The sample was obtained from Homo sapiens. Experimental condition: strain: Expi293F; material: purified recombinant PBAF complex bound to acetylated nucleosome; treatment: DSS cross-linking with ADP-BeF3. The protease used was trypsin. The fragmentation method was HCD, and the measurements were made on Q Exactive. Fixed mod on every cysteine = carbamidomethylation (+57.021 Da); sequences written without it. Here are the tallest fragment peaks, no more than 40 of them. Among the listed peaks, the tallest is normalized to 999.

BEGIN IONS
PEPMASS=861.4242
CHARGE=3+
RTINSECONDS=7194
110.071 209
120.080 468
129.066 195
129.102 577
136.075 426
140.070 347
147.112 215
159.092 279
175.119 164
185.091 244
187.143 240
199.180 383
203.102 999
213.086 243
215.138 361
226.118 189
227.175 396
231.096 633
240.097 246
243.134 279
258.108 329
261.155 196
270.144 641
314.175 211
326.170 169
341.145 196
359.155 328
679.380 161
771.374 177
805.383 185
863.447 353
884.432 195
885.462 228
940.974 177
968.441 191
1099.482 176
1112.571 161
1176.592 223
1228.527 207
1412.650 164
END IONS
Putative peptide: TEQETLLLLEALEMYKDDWNK
Conf.: firm
Molecular formula: C115H180N26O39S; Error: -4.4 ppm; Share of listed intensity explained: 68%; Observed mass: 2581.251 Da; Order taken from the database: T1-E2, E4-L6, L8-E10, A11-L12, K16-W19
Peak labels: y1 at 147.112, y2 at 261.155, y6 at 805.383, y7 at 968.441, y8 at 1099.482, y9 at 1228.527, y11 at 1412.650, y14^2+ at 884.432, y15^2+ at 940.974, y18^2+ at 1112.571, y19^2+ at 1176.592, b2 at 231.096, b3 at 359.155, y1-18 at 129.102, b2-18 at 213.086, b3-18 at 341.145, a2 at 203.102, internal TL-28 at 187.143, internal LL-28 at 199.180, internal TL at 215.138, internal LL at 227.175, internal EQ-18 at 240.097, internal LE at 243.134, internal EQ at 258.108, Imm-Y at 136.075, Imm-W at 159.092